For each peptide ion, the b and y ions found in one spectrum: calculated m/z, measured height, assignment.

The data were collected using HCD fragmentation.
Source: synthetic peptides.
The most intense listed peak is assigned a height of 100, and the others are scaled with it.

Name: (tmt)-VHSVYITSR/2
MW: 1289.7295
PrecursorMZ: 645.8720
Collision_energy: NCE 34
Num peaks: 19
175.119 56 y1+
262.151 6 y2+
326.703 14 b4++
329.239 92 b1+
363.199 8 y3+
408.234 33 b5++
466.298 24 b2+
476.283 7 y4+
481.756 16 y8++
515.300 7 b7++
553.330 16 b3+
639.346 8 y5+
652.398 27 b4+
738.414 12 y6+
815.461 33 b5+
825.446 40 y7+
928.545 22 b6+
962.505 100 y8+
1116.625 7 b8+

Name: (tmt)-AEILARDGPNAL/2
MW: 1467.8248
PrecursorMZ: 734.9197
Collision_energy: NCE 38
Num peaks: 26
132.102 10 y1+
203.139 6 y2+
301.207 51 b1+
317.182 1 y3+
414.235 11 y4+
430.250 88 b2+
442.282 19 b6++
471.256 7 y5+
499.795 100 b7++
520.298 3 y10++
528.306 13 b8++
543.334 49 b3+
576.832 7 b9++
586.283 1 y6+
633.854 34 b10++
656.418 54 b4+
669.372 22 b11++
727.455 37 b5+
742.384 7 y7+
813.421 16 y8+
883.556 2 b6+
926.505 20 y9+
998.583 4 b7+
1039.589 33 y10+
1168.632 21 y11+
1266.700 1 b10+

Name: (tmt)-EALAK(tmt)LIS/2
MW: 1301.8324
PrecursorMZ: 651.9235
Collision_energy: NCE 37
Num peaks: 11
359.213 31 b1+
430.250 19 b2+
472.821 3 y7++
486.318 61 b5++
542.860 100 b6++
599.402 90 b7++
614.371 17 b4+
689.476 10 y4+
760.513 14 y5+
873.597 10 y6+
944.634 17 y7+

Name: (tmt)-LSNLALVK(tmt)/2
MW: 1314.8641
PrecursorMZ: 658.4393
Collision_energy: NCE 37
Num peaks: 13
343.254 59 b1+
376.276 100 y1+
430.286 32 b2+
475.344 46 y2+
544.329 43 b3+
588.428 33 y3+
657.413 36 b4+
728.450 44 b5+
772.549 8 y5+
841.534 24 b6+
886.592 4 y6+
940.603 10 b7+
973.624 14 y7+

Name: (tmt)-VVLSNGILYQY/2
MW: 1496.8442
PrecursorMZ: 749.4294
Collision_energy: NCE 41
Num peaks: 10
182.081 7 y1+
310.140 3 y2+
329.239 20 b1+
428.307 30 b2+
541.391 27 b3+
628.423 15 b4+
742.466 19 b5+
799.488 100 b6+
912.572 31 b7+
1025.656 8 b8+